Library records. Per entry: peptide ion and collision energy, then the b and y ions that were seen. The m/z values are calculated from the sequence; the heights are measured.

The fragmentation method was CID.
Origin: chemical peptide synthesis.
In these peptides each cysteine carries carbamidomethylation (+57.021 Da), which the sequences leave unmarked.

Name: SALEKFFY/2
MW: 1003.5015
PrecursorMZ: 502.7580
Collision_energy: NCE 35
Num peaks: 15
159.076 15 b2
182.081 39 y1
272.160 14 b3
329.150 17 y2
401.203 13 b4
412.221 9 b7 2+
423.723 100 y6 2+
459.242 5 y7 2+
476.218 5 y3
529.298 3 b5
604.313 18 y4
676.366 14 b6
733.356 50 y5
823.435 88 b7
846.440 78 y6

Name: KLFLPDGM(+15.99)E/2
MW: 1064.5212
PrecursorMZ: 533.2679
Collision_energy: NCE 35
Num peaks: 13
242.186 2 b2
352.117 2 y3
389.255 17 b3
459.741 6 b8 2+
467.144 4 y4
502.339 100 b4
564.197 87 y5
599.392 2 b5
677.281 22 y6
714.419 4 b6
771.440 2 b7
824.349 5 y7
918.475 10 b8

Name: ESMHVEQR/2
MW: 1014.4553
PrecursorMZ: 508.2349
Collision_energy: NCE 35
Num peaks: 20
175.119 40 y1
217.082 6 b2
243.094 8 b4 2+
266.148 1 y4 2+
303.178 100 y2
334.677 69 y5 2+
348.122 7 b3
357.150 10 b6 2+
400.198 78 y6 2+
421.179 7 b7 2+
432.220 82 y3
443.714 60 y7 2+
485.181 55 b4
531.289 91 y4
584.250 34 b5
668.347 44 y5
713.292 49 b6
799.388 14 y6
841.351 32 b7
886.420 3 y7

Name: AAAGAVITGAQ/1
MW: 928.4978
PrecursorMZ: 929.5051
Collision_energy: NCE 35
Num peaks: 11
342.177 4 b5
376.183 3 y4
441.246 12 b6
489.267 16 y5
554.330 26 b7
588.335 4 y6
655.377 20 b8
712.399 25 b9
716.394 5 y8
783.436 100 b10
787.431 9 y9

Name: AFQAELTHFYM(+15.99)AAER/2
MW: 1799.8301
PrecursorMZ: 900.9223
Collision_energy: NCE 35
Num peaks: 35
304.162 5 y2
347.171 12 b3
375.199 11 y3
418.208 8 b4
446.236 11 y4
520.735 6 y8 2+
523.259 1 b9 2+
547.251 17 b5
571.258 5 y9 2+
593.271 15 y5
627.800 23 y10 2+
660.335 19 b6
678.308 6 b11 2+
692.322 35 y11 2+
713.827 5 b12 2+
727.840 16 y12 2+
749.345 4 b13 2+
756.334 32 y6
761.383 15 b7
791.870 24 y13 2+
813.867 3 b14 2+
865.404 13 y14 2+
903.403 3 y7
1040.462 96 y8
1045.510 37 b9
1141.510 100 y9
1208.573 24 b10
1254.594 49 y10
1355.609 16 b11
1383.636 23 y11
1426.646 5 b12
1454.673 18 y12
1497.683 11 b13
1582.732 3 y13
1626.726 19 b14

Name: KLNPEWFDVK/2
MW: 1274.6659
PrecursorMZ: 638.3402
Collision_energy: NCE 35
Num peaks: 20
242.186 3 b2
246.181 33 y2
356.229 7 b3
361.208 3 y3
460.729 2 y7 2+
508.277 6 y4
515.753 3 b8 2+
517.751 3 y8 2+
565.287 3 b9 2+
574.293 1 y9 2+
582.325 6 b5
694.356 10 y5
768.404 5 b6
823.398 2 y6
915.472 4 b7
920.451 47 y7
1030.499 100 b8
1034.494 33 y8
1129.568 18 b9
1147.578 28 y9

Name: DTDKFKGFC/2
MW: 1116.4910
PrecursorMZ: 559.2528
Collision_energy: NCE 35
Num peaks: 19
179.048 27 y1
217.082 5 b2
326.117 7 y2
332.109 3 b3
383.138 10 y3
393.702 20 y6 2+
396.698 1 b7 2+
451.215 31 y7 2+
460.204 13 b4
470.232 5 b8 2+
501.739 100 y8 2+
511.233 19 y4
607.272 14 b5
658.302 51 y5
735.367 11 b6
786.397 18 y6
792.389 4 b7
901.424 16 y7
939.457 29 b8

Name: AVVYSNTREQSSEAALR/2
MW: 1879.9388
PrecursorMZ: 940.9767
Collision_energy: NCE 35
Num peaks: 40
270.181 3 b3
288.203 3 y2
359.240 7 y3
430.277 57 y4
431.225 5 y8 2+
433.245 2 b4
520.277 2 b5
559.320 10 y5
573.797 5 y10 2+
574.788 2 b10 2+
618.304 4 b11 2+
624.321 12 y11 2+
634.320 1 b6
646.352 18 y6
661.820 1 b12 2+
681.342 7 y12 2+
724.858 13 y13 2+
726.342 2 b13 2+
733.384 33 y7
735.367 3 b7
761.860 4 b14 2+
797.379 15 b15 2+
806.390 14 y14 2+
855.924 13 y15 2+
861.442 51 y8
891.468 31 b8
905.458 6 y16 2+
990.485 65 y9
1020.511 39 b9
1146.586 2 y10
1148.569 26 b10
1235.601 15 b11
1247.634 2 y11
1322.634 12 b12
1448.709 2 y13
1451.676 100 b13
1522.713 19 b14
1593.750 30 b15
1611.772 2 y14
1706.834 60 b16

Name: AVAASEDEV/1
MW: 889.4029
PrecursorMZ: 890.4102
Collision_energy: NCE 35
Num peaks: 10
313.187 4 b4
362.156 8 y3
400.219 5 b5
491.198 2 y4
529.262 9 b6
578.230 15 y5
644.289 28 b7
649.268 22 y6
720.305 28 y7
773.331 100 b8

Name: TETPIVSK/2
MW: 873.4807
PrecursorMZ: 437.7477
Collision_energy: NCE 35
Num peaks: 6
231.098 20 b2
234.145 1 y2
332.145 5 b3
429.198 100 b4
543.350 11 y5
644.398 48 y6

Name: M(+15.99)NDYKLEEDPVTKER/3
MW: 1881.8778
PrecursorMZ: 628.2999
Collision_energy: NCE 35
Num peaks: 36
216.632 2 y3 2+
262.086 5 b2
267.156 2 y4 2+
304.162 4 y2
316.690 2 y5 2+
365.216 100 y6 2+
377.113 6 b3
391.181 2 b6 2+
422.730 22 y7 2+
432.257 9 y3
455.702 3 b7 2+
487.251 14 y8 2+
520.224 6 b8 2+
533.304 62 y4
540.176 6 b4
551.772 13 y9 2+
577.737 14 b9 2+
608.314 19 y10 2+
632.373 8 y5
668.271 2 b5
672.362 12 y11 2+
675.798 1 b11 2+
726.322 1 b12 2+
729.425 37 y6
753.894 30 y12 2+
781.355 4 b6
790.369 1 b13 2+
811.407 33 y13 2+
844.452 7 y7
854.890 8 b14 2+
868.429 12 y14 2+
910.398 6 b7
973.495 4 y8
1039.440 8 b8
1102.537 1 y9
1154.467 37 b9